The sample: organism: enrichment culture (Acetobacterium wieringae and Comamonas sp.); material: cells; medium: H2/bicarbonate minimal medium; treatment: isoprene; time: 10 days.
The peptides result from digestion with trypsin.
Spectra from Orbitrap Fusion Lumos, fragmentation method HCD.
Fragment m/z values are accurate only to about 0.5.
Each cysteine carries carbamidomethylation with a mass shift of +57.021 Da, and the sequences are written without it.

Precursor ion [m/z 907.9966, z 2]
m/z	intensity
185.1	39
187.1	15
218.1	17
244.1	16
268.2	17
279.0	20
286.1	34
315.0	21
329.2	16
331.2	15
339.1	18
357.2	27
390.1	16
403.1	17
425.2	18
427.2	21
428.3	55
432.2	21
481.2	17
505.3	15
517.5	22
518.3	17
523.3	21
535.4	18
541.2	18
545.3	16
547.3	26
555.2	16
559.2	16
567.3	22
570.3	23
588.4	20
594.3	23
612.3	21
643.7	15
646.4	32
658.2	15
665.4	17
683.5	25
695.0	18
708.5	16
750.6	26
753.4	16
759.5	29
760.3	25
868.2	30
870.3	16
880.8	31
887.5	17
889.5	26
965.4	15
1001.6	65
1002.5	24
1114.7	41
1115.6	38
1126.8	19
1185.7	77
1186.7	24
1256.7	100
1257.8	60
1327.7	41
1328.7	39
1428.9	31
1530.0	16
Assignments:
| m/z | ion |
|---|---|
| 218.1 | y2 +AK |
| 432.2 | y4 +DV |
| 547.3 | y5 +D |
| 646.4 | y6 +V |
| 759.5 | y7 +I |
| 887.5 | y8 +Q |
| 1001.6 | y9 +N |
| 1114.7 | y10 +L |
| 1185.7 | y11 +A |
| 1256.7 | y12 +A |
| 1327.7 | y13 +A |
| 1428.9 | y14 +T |
| 1530.0 | y15 +T |
| 185.1 | b2 +IA |
| 286.1 | b3 +T |
| 559.2 | b6 +TTA |
| 268.2 | b3-H2O |
| 541.2 | b6-H2O |
| 612.3 | b7-H2O |
| 683.5 | b8-H2O |
| 1002.5 | y9 13C |
| 1186.7 | y11 13C |
| 1257.8 | y12 13C |
| 1328.7 | y13 13C |
Call: IATTTAAALNQIVDDVAK
Confidence: 99%
Monoisotopic mass: 1813.9785 Da; Share of listed intensity explained: 50%; Cleavages seen: 14 of 17; Neutral mass: 1813.979 Da; Order not shown by the fragments: I1-A2, D15-V16, A17-K18